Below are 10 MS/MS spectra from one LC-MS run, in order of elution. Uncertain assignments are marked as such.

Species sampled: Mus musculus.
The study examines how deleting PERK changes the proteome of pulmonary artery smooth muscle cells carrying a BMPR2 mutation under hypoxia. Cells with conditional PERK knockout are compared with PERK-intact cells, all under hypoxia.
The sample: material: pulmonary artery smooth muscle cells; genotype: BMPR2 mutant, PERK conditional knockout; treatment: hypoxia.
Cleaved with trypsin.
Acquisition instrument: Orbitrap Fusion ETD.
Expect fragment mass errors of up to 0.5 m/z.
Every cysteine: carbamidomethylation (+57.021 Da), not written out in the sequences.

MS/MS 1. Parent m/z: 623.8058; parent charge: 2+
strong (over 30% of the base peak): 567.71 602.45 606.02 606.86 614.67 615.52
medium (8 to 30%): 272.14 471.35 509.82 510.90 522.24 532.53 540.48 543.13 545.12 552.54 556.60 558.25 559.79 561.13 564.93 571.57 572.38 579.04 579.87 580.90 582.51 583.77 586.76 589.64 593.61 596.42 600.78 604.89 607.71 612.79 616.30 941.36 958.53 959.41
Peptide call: CKHTNSVICK (uncertain)
Annotated peaks:
272.14,b2-NH3
606.02,y5
614.67,precursor-H2O^2
958.53,y8
959.41,y8 isotope

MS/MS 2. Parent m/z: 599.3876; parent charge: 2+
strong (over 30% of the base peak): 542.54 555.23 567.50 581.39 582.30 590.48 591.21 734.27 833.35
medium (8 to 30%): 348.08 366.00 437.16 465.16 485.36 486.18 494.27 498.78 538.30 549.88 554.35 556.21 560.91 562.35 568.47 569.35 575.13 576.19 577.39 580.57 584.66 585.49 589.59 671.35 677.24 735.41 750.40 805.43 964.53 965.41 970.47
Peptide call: VRKPVVATISK (probable)
PTMs: none | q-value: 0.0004
Annotated peaks:
549.88,y10^2
562.35,b5-H2O
580.57,b5
590.48,precursor-H2O^2
591.21,precursor-NH3^2
750.40,b7
964.53,b9
965.41,b9 isotope

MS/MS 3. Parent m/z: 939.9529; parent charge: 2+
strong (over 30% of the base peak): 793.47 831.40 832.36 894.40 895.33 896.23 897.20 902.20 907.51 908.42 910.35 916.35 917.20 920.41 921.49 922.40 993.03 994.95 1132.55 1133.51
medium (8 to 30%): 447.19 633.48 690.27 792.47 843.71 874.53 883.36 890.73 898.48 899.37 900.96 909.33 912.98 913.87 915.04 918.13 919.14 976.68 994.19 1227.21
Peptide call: IYQGSSGSYFVKDSQGR (uncertain)
Annotated peaks:
447.19,y4
690.27,y6
874.53,y16-H2O^2
883.36,y16^2

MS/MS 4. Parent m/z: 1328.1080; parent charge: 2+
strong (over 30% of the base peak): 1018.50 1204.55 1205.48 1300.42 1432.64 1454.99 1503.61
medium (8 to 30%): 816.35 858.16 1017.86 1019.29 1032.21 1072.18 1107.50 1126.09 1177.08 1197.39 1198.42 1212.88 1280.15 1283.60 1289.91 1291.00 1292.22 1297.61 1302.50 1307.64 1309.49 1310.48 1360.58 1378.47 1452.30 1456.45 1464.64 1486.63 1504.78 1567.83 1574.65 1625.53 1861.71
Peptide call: CAASGSSSSGSAAAALDADCSLKQNLR (probable)
PTMs: only the fixed ones | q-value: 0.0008
Annotated peaks:
1017.86,y20^2
1018.50,y8
1177.08,y24^2
1204.55,y10
1205.48,y10 isotope
1302.50,y11-NH3
1432.64,y12
1486.63,y13-NH3
1503.61,y13
1504.78,y13 isotope
1574.65,y14

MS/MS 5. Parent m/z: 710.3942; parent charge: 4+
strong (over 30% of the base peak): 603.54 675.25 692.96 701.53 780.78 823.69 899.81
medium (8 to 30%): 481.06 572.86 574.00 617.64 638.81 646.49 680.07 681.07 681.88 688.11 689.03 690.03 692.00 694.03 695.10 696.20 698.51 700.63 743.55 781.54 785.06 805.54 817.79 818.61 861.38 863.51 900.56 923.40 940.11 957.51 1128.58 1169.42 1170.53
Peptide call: AADLQIQMTKEPQKKPAPSQALLFGK (secure)
PTMs: none | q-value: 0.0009
Annotated peaks:
481.06,y9^2 or b5-H2O
603.54,b16^3
692.96,y13^2
700.63,y19^3
780.78,y21^3
805.54,y15^2
823.69,y22^3
863.51,y8
899.81,y24^3
923.40,y25^3
940.11,b17^2
1128.58,y11

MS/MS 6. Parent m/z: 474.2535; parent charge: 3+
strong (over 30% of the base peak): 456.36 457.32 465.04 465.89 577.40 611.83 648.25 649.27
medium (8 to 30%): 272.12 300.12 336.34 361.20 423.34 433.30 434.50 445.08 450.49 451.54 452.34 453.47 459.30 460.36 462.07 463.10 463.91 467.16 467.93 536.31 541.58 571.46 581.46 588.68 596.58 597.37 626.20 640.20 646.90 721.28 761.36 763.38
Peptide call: QAATSSTIGLLCAK (uncertain); or FKYASDLQRHR (outside chance)
Annotated peaks (first sequence):
361.20,y3-NH3
459.30,b5
465.89,b10^2
611.83,y12^2
646.90,y13^2

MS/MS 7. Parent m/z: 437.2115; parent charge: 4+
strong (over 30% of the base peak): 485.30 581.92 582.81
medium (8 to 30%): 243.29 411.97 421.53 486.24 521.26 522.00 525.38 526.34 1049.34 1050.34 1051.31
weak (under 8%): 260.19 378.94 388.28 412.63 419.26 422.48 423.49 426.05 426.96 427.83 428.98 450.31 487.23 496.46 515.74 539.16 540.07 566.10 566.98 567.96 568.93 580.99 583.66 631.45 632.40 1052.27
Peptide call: LEEIPPASQEMAQM[+15.9949]R (favoured)
Annotated peaks:
243.29,b2
419.26,b8^2
450.31,y3
485.30,b4
486.24,b4 isotope
521.26,y4
525.38,y9-H2O^2
631.45,y11^2

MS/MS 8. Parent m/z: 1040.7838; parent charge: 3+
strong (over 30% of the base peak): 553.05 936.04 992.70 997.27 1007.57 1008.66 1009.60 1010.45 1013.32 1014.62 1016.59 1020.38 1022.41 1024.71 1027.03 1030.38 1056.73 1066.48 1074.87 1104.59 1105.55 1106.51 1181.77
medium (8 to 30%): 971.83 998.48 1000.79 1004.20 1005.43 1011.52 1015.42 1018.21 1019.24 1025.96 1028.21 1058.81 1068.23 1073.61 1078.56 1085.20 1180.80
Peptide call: NWCEEQYSGGCYTAYFPPGIMTLYGR (uncertain)
Annotated peaks:
553.05,y10^2
1007.57,y9
1008.66,y9 isotope
1104.59,y10
1105.55,y10 isotope

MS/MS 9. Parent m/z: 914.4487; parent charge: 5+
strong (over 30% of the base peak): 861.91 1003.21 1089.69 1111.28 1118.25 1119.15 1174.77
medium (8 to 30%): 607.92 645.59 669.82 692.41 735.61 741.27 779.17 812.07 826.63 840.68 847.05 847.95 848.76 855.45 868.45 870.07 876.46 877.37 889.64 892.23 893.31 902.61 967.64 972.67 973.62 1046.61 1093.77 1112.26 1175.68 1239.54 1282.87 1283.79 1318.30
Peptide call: VVFEKPFGHDHLSAQQLASELGSFFQEEEMYRVDHYLGK (probable)
PTMs: none | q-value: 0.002
Annotated peaks:
741.27,b20^3
847.05,b15^2
967.64,b17^2 or b26^3
972.67,y15^2
1003.21,b18^2
1046.61,b19^2
1089.69,y17^2
1111.28,b20^2
1118.25,y18^2
1174.77,y19^2
1239.54,b23^2 or y20^2
1282.87,y21^2
1318.30,y22^2 or b34^3

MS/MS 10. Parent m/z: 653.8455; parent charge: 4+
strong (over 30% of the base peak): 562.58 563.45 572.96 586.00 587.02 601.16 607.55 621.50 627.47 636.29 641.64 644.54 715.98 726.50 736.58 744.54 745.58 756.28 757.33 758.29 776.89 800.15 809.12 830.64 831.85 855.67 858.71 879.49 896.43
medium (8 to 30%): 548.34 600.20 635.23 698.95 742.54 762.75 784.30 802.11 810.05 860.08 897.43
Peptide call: VIHDNFGIVEGLM[+15.9949]TTVHAITATQK at M+1 (probable)
PTMs: oxidation on M13
Annotated peaks:
548.34,y5
715.98,y13^2
726.50,b6
744.54,y14^2
809.12,y15^2
858.71,y16^2
896.43,b8
897.43,b8 isotope